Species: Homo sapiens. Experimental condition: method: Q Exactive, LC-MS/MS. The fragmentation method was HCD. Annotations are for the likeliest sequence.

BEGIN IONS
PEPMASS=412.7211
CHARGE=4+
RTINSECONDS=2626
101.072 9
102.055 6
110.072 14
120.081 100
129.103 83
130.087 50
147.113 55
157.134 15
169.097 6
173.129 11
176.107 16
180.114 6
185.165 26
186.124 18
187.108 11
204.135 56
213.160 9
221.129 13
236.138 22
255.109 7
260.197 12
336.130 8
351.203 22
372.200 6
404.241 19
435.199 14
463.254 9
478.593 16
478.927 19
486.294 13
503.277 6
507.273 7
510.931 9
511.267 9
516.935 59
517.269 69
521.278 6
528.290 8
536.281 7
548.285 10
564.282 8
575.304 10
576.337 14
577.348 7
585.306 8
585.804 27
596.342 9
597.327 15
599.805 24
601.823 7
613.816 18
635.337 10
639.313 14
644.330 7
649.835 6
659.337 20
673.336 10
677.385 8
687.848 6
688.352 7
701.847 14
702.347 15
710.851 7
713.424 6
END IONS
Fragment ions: y1 = 147.113; y2 = 204.135; y3 = 351.203; y3++ = 176.107; y6 = 536.281; y10++ = 503.277; y12++ = 575.304; y15+++ = 478.593; y16+++ = 516.935; b10++ = 521.278; b12++ = 585.306; b13++ = 613.816; y1-H2O = 129.103; y1-NH3 = 130.087; y2-H2O = 186.124; y13-H2O++ = 601.823; b11-NH3++ = 548.285; a2 = 187.108; E immonium = 102.055; F immonium = 120.081; y15+++ 13C = 478.927; y16+++ 13C = 517.269
Candidate: VDRGAGSIREAGGAFGK (confidence 99%)
Modified residues: none
Molecular formula: C69H114N24O23
Monoisotopic mass: 1646.8489 Da
Precursor mass error: +3.9 ppm
Matched intensity: 57%
Bonds covered: 11 of 16
Protein's organism: Homo sapiens
Measured neutral mass: 1646.855 Da
Stretches of unproven order: R3-A5, G6-S7, I8-E10